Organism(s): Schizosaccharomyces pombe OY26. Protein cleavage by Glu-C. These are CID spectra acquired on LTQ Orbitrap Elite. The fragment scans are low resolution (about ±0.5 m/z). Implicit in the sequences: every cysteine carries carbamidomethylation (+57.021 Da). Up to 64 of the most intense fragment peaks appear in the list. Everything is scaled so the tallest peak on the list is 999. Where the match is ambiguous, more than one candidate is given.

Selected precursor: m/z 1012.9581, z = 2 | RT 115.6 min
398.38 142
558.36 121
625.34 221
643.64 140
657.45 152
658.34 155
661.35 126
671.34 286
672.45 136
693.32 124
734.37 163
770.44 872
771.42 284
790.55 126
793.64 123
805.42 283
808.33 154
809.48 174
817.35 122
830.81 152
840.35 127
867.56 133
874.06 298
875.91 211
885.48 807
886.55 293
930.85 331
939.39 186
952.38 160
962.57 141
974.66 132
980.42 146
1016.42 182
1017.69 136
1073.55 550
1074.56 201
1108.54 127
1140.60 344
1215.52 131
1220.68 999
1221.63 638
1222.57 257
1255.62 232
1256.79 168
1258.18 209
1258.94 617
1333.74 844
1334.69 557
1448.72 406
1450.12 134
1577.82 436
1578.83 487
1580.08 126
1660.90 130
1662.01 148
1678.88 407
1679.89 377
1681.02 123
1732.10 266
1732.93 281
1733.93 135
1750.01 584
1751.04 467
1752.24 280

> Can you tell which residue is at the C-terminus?
E = glutamate.

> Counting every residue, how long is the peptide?
A total of 17 residues.

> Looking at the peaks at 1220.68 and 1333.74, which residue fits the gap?
They sit 113.06 apart, and that matches leucine or isoleucine (L/I) (residue mass 113.08).

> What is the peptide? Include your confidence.
FIHCLVDMGFLDETAQE (confident)

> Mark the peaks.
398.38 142 b3
558.36 121 b4
625.34 221 ?
643.64 140 ?
657.45 152 ?
658.34 155 ?
661.35 126 ?
671.34 286 b5
672.45 136 b5 13C
693.32 124 ?
734.37 163 ?
770.44 872 b6
771.42 284 b6 13C
790.55 126 ?
793.64 123 ?
805.42 283 y7
808.33 154 ?
809.48 174 ?
817.35 122 ?
830.81 152 ?
840.35 127 ?
867.56 133 b7-H2O
874.06 298 y15-H2O²⁺
875.91 211 ?
885.48 807 b7
886.55 293 b7 13C
930.85 331 ?
939.39 186 ?
952.38 160 y8
962.57 141 ?
974.66 132 ?
980.42 146 ?
1016.42 182 b8
1017.69 136 ?
1073.55 550 b9
1074.56 201 b9 13C
1108.54 127 ?
1140.60 344 y10
1215.52 131 ?
1220.68 999 b10
1221.63 638 b10 13C
1222.57 257 ?
1255.62 232 y11
1256.79 168 y11 13C
1258.18 209 ?
1258.94 617 ?
1333.74 844 b11
1334.69 557 b11 13C
1448.72 406 b12
1450.12 134 ?
1577.82 436 b13
1578.83 487 b13 13C
1580.08 126 ?
1660.90 130 b14-H2O
1662.01 148 b14-H2O 13C
1678.88 407 b14
1679.89 377 b14 13C
1681.02 123 ?
1732.10 266 ?
1732.93 281 ?
1733.93 135 ?
1750.01 584 b15
1751.04 467 b15 13C
1752.24 280 ?

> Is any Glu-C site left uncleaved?
missed=1; after E13.